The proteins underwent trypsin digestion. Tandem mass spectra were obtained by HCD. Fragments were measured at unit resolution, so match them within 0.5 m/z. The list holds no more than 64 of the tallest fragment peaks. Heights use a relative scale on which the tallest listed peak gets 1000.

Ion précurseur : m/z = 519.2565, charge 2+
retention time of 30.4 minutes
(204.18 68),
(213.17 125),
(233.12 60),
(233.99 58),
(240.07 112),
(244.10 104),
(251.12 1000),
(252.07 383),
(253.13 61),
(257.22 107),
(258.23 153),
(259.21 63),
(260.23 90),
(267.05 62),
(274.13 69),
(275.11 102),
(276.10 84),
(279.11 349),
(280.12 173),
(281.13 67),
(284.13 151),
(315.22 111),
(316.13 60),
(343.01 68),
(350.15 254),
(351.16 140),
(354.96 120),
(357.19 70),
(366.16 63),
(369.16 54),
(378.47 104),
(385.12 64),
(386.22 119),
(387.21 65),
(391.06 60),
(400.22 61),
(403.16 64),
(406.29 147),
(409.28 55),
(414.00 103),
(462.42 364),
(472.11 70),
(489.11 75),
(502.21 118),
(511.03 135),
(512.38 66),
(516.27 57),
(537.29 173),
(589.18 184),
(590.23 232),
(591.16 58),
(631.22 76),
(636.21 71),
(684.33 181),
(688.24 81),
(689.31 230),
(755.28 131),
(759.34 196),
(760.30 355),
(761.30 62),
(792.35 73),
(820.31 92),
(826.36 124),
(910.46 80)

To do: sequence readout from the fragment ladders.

Precursor m/z 519.2565, charge 2+, neutral mass 1036.498 Da.

Take water plus a proton (19.018) as the start and read the y series from the C-terminus:
y2 275.11: +256.09 = tentatively K/Q + K/Q
y3 403.16: +128.05 = K/Q
y4 589.18: +186.02 = W
y5 688.24: +99.06 = V
y6 759.34: +71.10 = A
From the end of the y ladder to the whole peptide (MH+): 278.17 = perhaps D + Y, or F + M, or M + M(+15.99) (order unknown)

The b series is read from the N-terminus and starts from a proton (1.007):
b2 279.11: +278.10 = perhaps D + Y, or F + M, or M + M(+15.99) (order unknown)
b3 350.15: +71.04 = A

Sequence with mass gaps: [gap 278.10]AVW(K/Q)[gap 256.09].

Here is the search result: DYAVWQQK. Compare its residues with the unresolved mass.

The gap of 278.10 is DY, calculated 278.090.
The gap of 256.09 is QK, calculated 256.154.
Calculated mass 1036.498 Da; observed 1036.498 Da.

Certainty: near certain
Ions assigned:
  251.12 a2
  257.22 y2-H2O
  275.11 y2
  279.11 b2
  350.15 b3
  385.12 y3-H2O
  386.22 y3-NH3
  403.16 y3
  589.18 y4
  688.24 y5
  759.34 y6